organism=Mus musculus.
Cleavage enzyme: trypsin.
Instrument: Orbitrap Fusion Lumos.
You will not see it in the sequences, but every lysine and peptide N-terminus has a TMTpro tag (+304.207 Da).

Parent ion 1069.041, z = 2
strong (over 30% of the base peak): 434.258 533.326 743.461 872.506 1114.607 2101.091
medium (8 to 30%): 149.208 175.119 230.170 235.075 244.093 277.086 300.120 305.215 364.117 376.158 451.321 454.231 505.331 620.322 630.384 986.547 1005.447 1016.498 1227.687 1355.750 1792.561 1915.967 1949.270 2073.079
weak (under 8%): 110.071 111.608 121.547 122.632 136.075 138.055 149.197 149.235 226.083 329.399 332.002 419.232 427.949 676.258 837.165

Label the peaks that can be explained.
int EN-H2O at 226.083 | int SM(ox) at 235.075 | int EN at 244.093 | int M(ox)E at 277.086 | intact tag at 305.215 | int SM(ox)E at 364.117 | b1 at 434.258 | int PLEN at 454.231 | a2 at 505.331 | b2 at 533.326 | b3 at 630.384 | b4 at 743.461 | b5 at 872.506 | b6 at 986.547 | b7 at 1114.607 | b8 at 1227.687 | b9 at 1355.750

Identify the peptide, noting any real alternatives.
#1 EVPLENQLQSM(ox)EVTEA	0.99